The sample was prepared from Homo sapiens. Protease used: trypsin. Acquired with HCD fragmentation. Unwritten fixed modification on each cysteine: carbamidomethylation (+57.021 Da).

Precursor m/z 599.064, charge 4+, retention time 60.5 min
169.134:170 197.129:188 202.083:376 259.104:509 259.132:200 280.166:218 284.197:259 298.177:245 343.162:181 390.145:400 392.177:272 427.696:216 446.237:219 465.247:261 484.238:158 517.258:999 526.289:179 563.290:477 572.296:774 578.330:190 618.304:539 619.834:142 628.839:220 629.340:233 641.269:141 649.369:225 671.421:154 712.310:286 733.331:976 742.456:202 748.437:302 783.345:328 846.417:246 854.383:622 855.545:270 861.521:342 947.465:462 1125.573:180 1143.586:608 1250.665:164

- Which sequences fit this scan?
  NSGMPPGAAAIAVLPVTLDTPMNR (confidence 0.99)

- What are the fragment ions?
  169.134: PV-28 internal
197.129: PV internal
202.083: b2
259.104: b3
259.132: y4^2
280.166: PVT-18 internal
284.197: IAV internal
298.177: PVT internal
390.145: b4
465.247: PPGAAA internal
517.258: y4
526.289: PVTLD internal
563.290: y10-18^2
572.296: y10^2
618.304: y5
619.834: y11-18^2
628.839: y11^2
629.340: y11^2 13C
641.269: b7
712.310: b8
733.331: y6
783.345: b9
846.417: y7
854.383: b10
947.465: y8
1125.573: y10-18
1143.586: y10
1250.665: b14

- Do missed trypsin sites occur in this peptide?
  Count: 0.

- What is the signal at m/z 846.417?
  The ion y7 accounts for m/z 846.417: the last 7 residues (LDTPMNR), charge 1+.

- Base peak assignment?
  The peak at m/z 517.258 is the ion y4, which here means the last 4 residues (PMNR), charge 1+.

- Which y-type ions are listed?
  y4, y5, y6, y7, y8, y10 and y11.